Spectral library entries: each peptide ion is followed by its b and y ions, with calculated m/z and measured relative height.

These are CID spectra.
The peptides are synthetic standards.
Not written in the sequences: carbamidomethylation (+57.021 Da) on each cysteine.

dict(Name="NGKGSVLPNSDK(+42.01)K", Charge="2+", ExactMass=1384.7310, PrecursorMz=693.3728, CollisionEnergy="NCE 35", mz=[300.167, 317.218, 357.188, 377.216, 432.245, 434.238, 444.220, 471.766, 477.754, 515.282, 519.277, 543.289, 543.793, 607.841, 620.320, 633.320, 636.351, 656.373, 730.373, 753.425, 843.457, 867.468, 942.525, 954.500, 1029.557, 1069.527, 1086.579, 1239.633], h=[4, 33, 5, 1, 5, 2, 6, 1, 1, 3, 5, 23, 7, 28, 4, 4, 13, 43, 100, 1, 57, 2, 15, 4, 14, 47, 70, 10], ann=["b3", "y2", "b4", "b8²⁺", "y3", "b9²⁺", "b5", "y8²⁺", "b10²⁺", "y9²⁺", "y4", "b6", "y10²⁺", "y11²⁺", "b12²⁺", "y5", "y12²⁺", "b7", "y6", "b8", "y7", "b9", "y8", "b10", "y9", "b11", "y10", "b12"])

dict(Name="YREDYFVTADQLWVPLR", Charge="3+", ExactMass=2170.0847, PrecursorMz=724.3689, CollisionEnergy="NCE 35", mz=[385.256, 484.324, 487.224, 537.748, 564.241, 573.267, 599.833, 630.780, 670.404, 694.810, 751.352, 783.488, 844.391, 874.373, 893.925, 911.546, 942.452, 973.441, 998.994, 1026.573], h=[52, 43, 1, 1, 4, 2, 2, 2, 37, 5, 32, 6, 66, 1, 100, 2, 1, 4, 6, 3], ann=["y3", "y4", "b7²⁺", "b8²⁺", "b4", "b9²⁺", "y10²⁺", "b10²⁺", "y5", "b11²⁺", "b12²⁺", "y6", "b13²⁺", "b6", "b14²⁺", "y7", "b15²⁺", "b7", "b16²⁺", "y8"])

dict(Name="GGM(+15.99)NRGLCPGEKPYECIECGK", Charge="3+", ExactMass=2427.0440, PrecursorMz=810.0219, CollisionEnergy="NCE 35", mz=[364.165, 493.208, 532.230, 573.245, 578.244, 606.292, 637.292, 642.292, 685.819, 702.335, 735.324, 766.322, 767.350, 783.850, 831.872, 862.366, 863.865, 895.365, 911.887, 920.407, 968.429, 1016.440, 1032.950, 1058.428, 1083.990, 1112.966, 1141.476, 1145.483, 1155.481, 1157.508, 1273.578, 1283.576], h=[9, 5, 2, 7, 16, 2, 2, 16, 5, 11, 5, 11, 7, 23, 2, 32, 14, 9, 2, 2, 5, 5, 18, 7, 2, 7, 5, 32, 100, 14, 7, 5], ann=["y3", "y4", "b5", "b11²⁺", "y9²⁺", "y5", "b12²⁺", "y10²⁺", "b13²⁺", "b7", "y12²⁺", "y6", "b14²⁺", "y13²⁺", "b15²⁺", "b8", "y14²⁺", "y7", "b16²⁺", "y15²⁺", "b17²⁺", "b10", "b18²⁺", "y8", "y18²⁺", "b19²⁺", "b20²⁺", "b11", "y9", "y19²⁺", "b12", "y10"])

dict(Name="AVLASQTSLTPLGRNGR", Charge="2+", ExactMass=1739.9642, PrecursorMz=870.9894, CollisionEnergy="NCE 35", mz=[284.197, 346.183, 355.234, 435.749, 442.266, 492.291, 559.306, 570.325, 586.331, 650.360, 671.372, 672.390, 693.876, 698.401, 729.395, 755.423, 758.404, 769.443, 783.934, 785.937, 835.471, 972.536, 983.574, 1070.607, 1171.654, 1182.673, 1239.694, 1299.713, 1386.745, 1395.795, 1509.838, 1566.860], h=[11, 7, 9, 4, 7, 4, 9, 11, 36, 11, 18, 9, 18, 16, 29, 9, 100, 58, 4, 24, 33, 40, 27, 13, 11, 2, 7, 4, 7, 16, 7, 16], ann=["b3", "y3", "b4", "y8²⁺", "b5", "y9²⁺", "y5", "b6", "y11²⁺", "y12²⁺", "b7", "y6", "y13²⁺", "b14²⁺", "y14²⁺", "b15²⁺", "b8", "y7", "b16²⁺", "y15²⁺", "y16²⁺", "b10", "y9", "y10", "y11", "b12", "b13", "y12", "y13", "b14", "b15", "b16"])

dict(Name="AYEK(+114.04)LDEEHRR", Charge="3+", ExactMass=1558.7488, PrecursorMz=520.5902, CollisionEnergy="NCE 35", mz=[235.108, 299.164, 364.150, 417.703, 421.199, 468.279, 477.741, 546.746, 597.322, 598.810, 606.288, 663.331, 693.326, 719.372, 726.364, 744.863, 834.399], h=[12, 3, 19, 3, 11, 1, 19, 1, 2, 27, 3, 100, 1, 2, 2, 7, 3], ann=["b2", "y4²⁺", "b3", "b6²⁺", "y6²⁺", "y3", "y7²⁺", "b8²⁺", "y4", "y8²⁺", "b4", "y9²⁺", "b10²⁺", "b5", "y5", "y10²⁺", "b6"])

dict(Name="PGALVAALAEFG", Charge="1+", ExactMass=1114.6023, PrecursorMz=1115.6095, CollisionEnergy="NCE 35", mz=[339.203, 438.271, 509.308, 580.345, 678.346, 693.429, 764.466, 777.414, 893.509, 1040.578], h=[2, 5, 7, 16, 2, 24, 26, 2, 57, 100], ann=["b4", "b5", "b6", "b7", "y7", "b8", "b9", "y8", "b10", "b11"])

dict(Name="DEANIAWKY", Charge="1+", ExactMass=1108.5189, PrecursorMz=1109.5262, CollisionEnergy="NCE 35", mz=[310.176, 316.114, 430.157, 496.255, 543.241, 567.293, 614.278, 680.377, 794.420, 800.357, 865.457, 928.452, 994.499], h=[2, 2, 10, 38, 27, 41, 42, 11, 9, 100, 36, 15, 44], ann=["y2", "b3", "b4", "y3", "b5", "y4", "b6", "y5", "y6", "b7", "y7", "b8", "y8"])

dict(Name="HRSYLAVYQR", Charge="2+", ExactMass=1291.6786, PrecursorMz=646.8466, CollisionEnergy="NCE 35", mz=[294.167, 303.178, 329.177, 364.696, 381.199, 414.230, 466.241, 495.761, 500.267, 544.263, 559.791, 565.309, 578.317, 636.346, 657.347, 728.384, 749.430, 827.452, 912.494, 990.516, 999.526, 1118.574], h=[17, 3, 1, 7, 1, 12, 10, 4, 21, 3, 5, 7, 25, 13, 7, 17, 11, 44, 22, 20, 100, 28], ann=["b2", "y2", "b5²⁺", "b6²⁺", "b3", "b7²⁺", "y3", "b8²⁺", "y8²⁺", "b4", "b9²⁺", "y4", "y9²⁺", "y5", "b5", "b6", "y6", "b7", "y7", "b8", "y8", "b9"])

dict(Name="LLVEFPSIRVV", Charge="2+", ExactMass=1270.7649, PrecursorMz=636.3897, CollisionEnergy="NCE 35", mz=[217.155, 227.175, 326.244, 373.256, 409.250, 455.286, 473.771, 486.340, 523.306, 528.316, 573.372, 577.850, 579.848, 602.355, 670.425, 699.408, 786.440, 817.493, 899.524, 946.536, 1045.604, 1055.625], h=[2, 11, 8, 12, 5, 15, 1, 3, 21, 15, 6, 32, 5, 48, 100, 4, 1, 41, 10, 28, 24, 9], ann=["y2", "b2", "b3", "y3", "y7²⁺", "b4", "y8²⁺", "y4", "y9²⁺", "b9²⁺", "y5", "b10²⁺", "y10²⁺", "b5", "y6", "b6", "b7", "y7", "b8", "y8", "y9", "b9"])

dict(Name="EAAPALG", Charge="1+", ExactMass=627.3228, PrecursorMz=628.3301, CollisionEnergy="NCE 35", mz=[189.123, 357.213, 428.250, 440.214, 553.298], h=[1, 84, 11, 8, 100], ann=["y2", "y4", "y5", "b5", "b6"])